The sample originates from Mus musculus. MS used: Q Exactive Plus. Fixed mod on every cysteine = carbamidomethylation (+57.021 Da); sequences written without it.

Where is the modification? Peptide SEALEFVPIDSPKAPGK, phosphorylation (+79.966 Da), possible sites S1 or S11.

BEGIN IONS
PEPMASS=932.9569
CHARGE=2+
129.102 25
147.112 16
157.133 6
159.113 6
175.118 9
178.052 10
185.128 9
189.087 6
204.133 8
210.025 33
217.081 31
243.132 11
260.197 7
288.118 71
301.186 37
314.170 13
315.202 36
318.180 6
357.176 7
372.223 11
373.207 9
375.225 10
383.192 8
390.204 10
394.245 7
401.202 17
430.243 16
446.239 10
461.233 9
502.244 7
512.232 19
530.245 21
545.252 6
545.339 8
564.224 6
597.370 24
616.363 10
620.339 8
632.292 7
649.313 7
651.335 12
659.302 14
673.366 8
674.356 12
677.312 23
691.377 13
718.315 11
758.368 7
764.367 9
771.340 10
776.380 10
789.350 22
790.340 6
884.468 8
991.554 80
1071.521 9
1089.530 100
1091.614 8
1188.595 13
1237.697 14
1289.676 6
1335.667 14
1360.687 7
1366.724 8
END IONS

The site is S11, and the peptide is written SEALEFVPIDS[+79.9663]PKAPGK. b2 at 217.081, b3 at 288.118 and y10 at 1089.530: consistent with S11, not with S1.

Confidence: 99%
Matched peaks: {"y1-18": 129.102, "y1": 147.112, "int(AL-28)": 157.133, "int(AL)": 185.128, "a2": 189.087, "y2": 204.133, "b2": 217.081, "int(LE)": 243.132, "b3": 288.118, "y3": 301.186, "int(EAL)": 314.170, "y4": 372.223, "a4": 373.207, "b4-18": 383.192, "int(LEF)": 390.204, "int(PKAP)": 394.245, "b4": 401.202, "int(ALEF)": 461.233, "a5": 502.244, "b5-18": 512.232, "b5": 530.245, "y6": 597.370, "a6": 649.313, "b6-18": 659.302, "b6": 677.312, "int(PIDS[+79.9663]PK)": 718.315, "b7-18": 758.368, "y7": 764.367, "b7": 776.380, "y10-98": 991.554, "y10-18": 1071.521, "y10": 1089.530, "y11": 1188.595, "y12-98": 1237.697, "y12": 1335.667, "y13-98": 1366.724}